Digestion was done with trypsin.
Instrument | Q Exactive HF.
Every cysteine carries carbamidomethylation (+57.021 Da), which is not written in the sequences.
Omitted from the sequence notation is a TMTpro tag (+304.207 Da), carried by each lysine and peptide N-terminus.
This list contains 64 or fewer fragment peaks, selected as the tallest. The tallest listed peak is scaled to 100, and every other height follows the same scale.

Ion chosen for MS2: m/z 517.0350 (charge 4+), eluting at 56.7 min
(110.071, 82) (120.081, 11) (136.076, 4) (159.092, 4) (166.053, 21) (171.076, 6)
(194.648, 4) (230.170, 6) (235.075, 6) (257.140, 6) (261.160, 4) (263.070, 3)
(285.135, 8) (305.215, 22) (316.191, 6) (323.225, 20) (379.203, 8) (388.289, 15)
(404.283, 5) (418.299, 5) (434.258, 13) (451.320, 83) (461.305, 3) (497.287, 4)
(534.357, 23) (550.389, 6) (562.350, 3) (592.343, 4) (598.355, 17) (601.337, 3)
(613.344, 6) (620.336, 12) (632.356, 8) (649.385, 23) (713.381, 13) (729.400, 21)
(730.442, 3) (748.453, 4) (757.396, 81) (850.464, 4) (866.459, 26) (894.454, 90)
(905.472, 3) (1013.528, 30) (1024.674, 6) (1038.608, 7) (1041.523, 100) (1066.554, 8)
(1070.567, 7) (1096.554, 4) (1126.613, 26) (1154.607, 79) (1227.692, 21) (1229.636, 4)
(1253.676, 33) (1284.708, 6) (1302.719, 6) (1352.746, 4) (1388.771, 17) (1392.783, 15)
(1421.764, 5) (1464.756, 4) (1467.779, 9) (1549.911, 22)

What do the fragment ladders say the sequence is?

The precursor, m/z 517.0350 with charge state 4+, has neutral mass 2064.111 Da.

Series: y; read from: C-terminus; start: water plus a proton (19.018):
y1 451.320: +432.302 = K(+304.21)
y2 598.355: +147.035 = M(+15.99)
y3 713.381: +115.026 = a mass that would fit D
Spacing between the final y ion and MH+: 1351.74 = residues not identified by this step

The b series goes from the N-terminus, and its starting value is a proton (1.007):
b1 434.258: +433.251 = E with the terminal +304.21
b2 620.336: +186.078 = W
b3 757.396: +137.060 = H
b4 894.454: +137.058 = H
b5 1041.523: +147.069 = F
b6 1154.607: +113.084 = L/I
b7 1253.676: +99.069 = V
b8 1352.746: +99.070 = V
b9 1467.779: +115.033 = a mass that would fit D
Last b ion to whole peptide (MH+, less water): 579.33 = maybe K(+304.21) + M(+15.99); order not shown

These steps get as far as EWHHFLVV(115.033 Da)M(ox)K, leaving the gaps open. L is written for L/I.

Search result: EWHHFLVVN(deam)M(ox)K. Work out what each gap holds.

115.033 = N(deam) (calculated 115.027)
Whole peptide: calculated 2064.111 Da, measured 2064.111.

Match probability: 0.99
Fragment assignments: b_5 at 1041.523; b_4 at 894.454; y_1 at 451.320; H immonium at 110.071; b_3 at 757.396; b_6 at 1154.607; b_7 at 1253.676; a_5 at 1013.528; a_4 at 866.459; a_6 at 1126.613; y_3-CH4SO at 649.385; y_2-CH4SO at 534.357; whole tag at 305.215; a_3 at 729.400; y_2 at 598.355; y_3 at 713.381; b_1 at 434.258; b_2 at 620.336; F immonium at 120.081; b_9 at 1467.779; b_3++ at 379.203; internal-HF at 285.135; internal-HF-CO at 257.140; internal-N(deam)M(ox)-CO at 235.075; b_8 at 1352.746; internal-FL at 261.160; internal-HFLV at 497.287; y_4-CH4SO at 748.453; W immonium at 159.092; a_2 at 592.343; internal-N(deam)M(ox) at 263.070